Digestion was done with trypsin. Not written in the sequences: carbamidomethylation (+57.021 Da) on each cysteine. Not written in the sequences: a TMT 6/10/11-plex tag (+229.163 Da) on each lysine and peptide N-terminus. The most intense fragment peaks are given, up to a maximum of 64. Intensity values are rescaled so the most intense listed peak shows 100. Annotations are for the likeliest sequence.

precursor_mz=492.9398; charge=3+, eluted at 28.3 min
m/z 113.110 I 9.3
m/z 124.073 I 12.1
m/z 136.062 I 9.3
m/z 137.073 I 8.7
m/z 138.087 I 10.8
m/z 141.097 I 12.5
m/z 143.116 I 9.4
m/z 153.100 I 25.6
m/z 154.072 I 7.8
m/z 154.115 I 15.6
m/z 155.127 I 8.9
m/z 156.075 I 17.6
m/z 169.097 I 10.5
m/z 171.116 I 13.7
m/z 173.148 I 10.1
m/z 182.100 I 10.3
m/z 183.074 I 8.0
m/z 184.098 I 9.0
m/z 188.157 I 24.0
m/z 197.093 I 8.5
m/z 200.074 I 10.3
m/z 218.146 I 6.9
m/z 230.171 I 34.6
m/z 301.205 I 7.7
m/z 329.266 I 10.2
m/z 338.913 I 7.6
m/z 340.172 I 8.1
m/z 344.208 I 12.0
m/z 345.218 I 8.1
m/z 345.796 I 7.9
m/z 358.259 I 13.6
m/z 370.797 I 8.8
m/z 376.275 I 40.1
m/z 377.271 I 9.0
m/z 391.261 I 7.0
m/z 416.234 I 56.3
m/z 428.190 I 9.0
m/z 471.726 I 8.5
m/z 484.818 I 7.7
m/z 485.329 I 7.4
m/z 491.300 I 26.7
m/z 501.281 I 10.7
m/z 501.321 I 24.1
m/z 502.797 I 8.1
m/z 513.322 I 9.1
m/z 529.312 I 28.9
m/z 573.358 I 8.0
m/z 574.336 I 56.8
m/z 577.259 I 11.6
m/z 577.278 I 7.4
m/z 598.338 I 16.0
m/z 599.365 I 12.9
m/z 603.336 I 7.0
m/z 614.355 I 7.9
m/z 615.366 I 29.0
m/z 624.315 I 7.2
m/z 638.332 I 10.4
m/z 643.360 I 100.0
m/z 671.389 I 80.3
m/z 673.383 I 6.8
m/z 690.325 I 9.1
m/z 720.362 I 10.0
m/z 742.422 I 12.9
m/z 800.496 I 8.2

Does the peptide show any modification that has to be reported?
Yes, record oxidation on M7.

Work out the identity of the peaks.
230.17 → tag ion
301.21 → b1
376.28 → y1
416.23 → b2
491.30 → y2
501.32 → a3
529.31 → b3
574.34 → y3-CH4SO
615.37 → a4
638.33 → y3
643.36 → b4
671.39 → y4-CH4SO
742.42 → b5

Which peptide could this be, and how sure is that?
ADLNVPM[+15.9949]DK [0.99]

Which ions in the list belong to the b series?
b1, b2, b3, b4 and b5.

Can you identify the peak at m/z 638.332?
At m/z 638.332 the ion is y3, which denotes the last 3 residues (MDK), charge 1+.

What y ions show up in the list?
y1, y2 and y3.

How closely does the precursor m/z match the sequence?
Theoretical m/z = 492.9426, thus error = -5.7 ppm.